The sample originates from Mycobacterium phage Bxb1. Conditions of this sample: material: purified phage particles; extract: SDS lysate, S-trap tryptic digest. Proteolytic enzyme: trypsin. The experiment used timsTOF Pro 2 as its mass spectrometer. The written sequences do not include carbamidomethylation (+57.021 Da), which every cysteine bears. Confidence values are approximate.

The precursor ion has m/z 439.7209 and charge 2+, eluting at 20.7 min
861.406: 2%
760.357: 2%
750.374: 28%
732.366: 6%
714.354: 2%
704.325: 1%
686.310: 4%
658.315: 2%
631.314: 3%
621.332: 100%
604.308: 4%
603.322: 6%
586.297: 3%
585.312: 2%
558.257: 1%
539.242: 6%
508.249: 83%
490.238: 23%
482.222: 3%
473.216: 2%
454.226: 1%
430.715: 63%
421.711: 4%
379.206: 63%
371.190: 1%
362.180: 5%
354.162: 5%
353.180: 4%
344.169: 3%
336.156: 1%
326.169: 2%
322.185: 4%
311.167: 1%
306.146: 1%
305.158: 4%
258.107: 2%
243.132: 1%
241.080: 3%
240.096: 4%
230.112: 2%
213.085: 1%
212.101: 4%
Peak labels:
322.19,y2
379.21,y3
508.25,y4
621.33,y5
311.17,y5++
750.37,y6
258.11,b2
371.19,b3
704.33,b6
305.16,y2-NH3
362.18,y3-NH3
490.24,y4-H2O
603.32,y5-H2O
604.31,y5-NH3
732.37,y6-H2O
240.10,b2-H2O
241.08,b2-NH3
353.18,b3-H2O
354.16,b3-NH3
482.22,b4-H2O
539.24,b5-H2O
686.31,b6-H2O
230.11,a2
430.72,precursor-H2O++
243.13,int(EL)
Top hit: QELEGFR (confidence 99%)
PTMs: none
Elemental formula: C38H59N11O13
Precursor error: -2.4 ppm
Explained intensity: 92%
Protein: Portal protein (11, Q9B0B0)
Protein positions: 72-78